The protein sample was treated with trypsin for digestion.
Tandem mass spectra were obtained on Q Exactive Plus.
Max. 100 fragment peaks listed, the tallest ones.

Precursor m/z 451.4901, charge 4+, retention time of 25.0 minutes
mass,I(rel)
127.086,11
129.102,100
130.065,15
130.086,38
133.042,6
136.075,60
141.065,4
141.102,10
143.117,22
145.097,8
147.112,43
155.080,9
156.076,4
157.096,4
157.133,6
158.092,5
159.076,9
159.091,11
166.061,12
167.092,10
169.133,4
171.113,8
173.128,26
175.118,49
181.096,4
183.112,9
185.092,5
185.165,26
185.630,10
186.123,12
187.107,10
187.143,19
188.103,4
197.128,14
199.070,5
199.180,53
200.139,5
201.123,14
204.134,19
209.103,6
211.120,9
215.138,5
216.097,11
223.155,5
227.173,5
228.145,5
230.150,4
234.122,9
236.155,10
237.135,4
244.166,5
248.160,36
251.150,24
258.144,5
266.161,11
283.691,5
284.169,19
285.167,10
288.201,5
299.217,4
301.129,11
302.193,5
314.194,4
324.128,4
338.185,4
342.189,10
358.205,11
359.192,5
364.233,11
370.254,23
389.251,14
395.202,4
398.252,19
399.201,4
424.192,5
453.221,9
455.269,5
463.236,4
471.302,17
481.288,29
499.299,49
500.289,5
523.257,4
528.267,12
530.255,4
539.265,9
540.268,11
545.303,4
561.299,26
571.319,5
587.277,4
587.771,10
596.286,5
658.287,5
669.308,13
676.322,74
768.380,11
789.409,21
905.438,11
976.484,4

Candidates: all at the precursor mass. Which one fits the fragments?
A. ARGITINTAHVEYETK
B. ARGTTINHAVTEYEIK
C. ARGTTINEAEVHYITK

It is A, ARGITINTAHVEYETK.

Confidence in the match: high, 99%
Peak labels:
129.10	y1-H2O
136.08	imm(Y)
499.30	b5
147.11	y1
130.09	y1-NH3
248.16	y2
481.29	b5-H2O
370.25	a4
398.25	b4
471.30	a5
669.31	y5
768.38	y6
540.27	y4
905.44	y7
285.17	b3
587.77	y10-NH3^2+
539.27	y9^2+
211.12	b2-NH3
453.22	y7^2+
596.29	y10^2+
424.19	int NTAH
359.19	y3-H2O
228.15	b2
230.15	y2-H2O
976.48	y8
587.28	y10-H2O^2+
530.26	y9-H2O^2+